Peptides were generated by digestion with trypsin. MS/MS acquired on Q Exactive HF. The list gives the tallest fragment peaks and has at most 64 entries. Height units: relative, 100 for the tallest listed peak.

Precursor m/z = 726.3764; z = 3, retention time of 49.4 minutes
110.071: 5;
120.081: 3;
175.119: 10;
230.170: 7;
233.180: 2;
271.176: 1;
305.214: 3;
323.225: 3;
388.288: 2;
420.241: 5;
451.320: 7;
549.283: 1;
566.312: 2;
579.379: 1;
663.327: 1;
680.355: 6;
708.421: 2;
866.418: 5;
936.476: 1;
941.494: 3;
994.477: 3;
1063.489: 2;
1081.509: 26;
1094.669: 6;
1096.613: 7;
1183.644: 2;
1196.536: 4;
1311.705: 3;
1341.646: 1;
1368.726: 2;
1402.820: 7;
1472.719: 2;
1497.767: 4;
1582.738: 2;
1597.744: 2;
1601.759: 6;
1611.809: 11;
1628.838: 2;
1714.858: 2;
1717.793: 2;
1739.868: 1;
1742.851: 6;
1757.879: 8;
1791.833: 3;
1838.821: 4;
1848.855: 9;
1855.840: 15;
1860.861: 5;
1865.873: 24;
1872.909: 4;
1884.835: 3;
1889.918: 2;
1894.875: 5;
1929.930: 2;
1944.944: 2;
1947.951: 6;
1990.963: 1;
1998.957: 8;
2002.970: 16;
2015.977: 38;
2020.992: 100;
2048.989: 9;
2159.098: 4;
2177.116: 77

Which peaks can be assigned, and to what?
120.08 [immonium F]; 175.12 [y1]; 271.18 [y2-NH3]; 305.21 [whole tag]; 420.24 [b1]; 549.28 [b2]; 566.31 [y4]; 663.33 [y5-NH3]; 680.36 [y5]; 866.42 [y7]; 994.48 [y8]; 1063.49 [y9-H2O]; 1081.51 [y9]; 1096.61 [b4]; 1183.64 [b5]; 1196.54 [y10]; 1311.71 [b6]; 1368.73 [b7]; 1497.77 [b8]; 1611.81 [b9]; 1628.84 [y11]; 1714.86 [a10]; 1739.87 [y12-H2O]; 1742.85 [b10]; 1757.88 [y12]; 1889.92 [b11]; 2177.12 [precursor]

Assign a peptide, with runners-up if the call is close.
(tmtpro)-DEK(tmtpro)DSQGENMFLR - near certain

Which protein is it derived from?
Nuclear pore complex protein Nup93 (Nup93, Q66HC5), residues 556 to 568.

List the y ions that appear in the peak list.
y1, y4, y5, y7, y8, y9, y10, y11 and y12.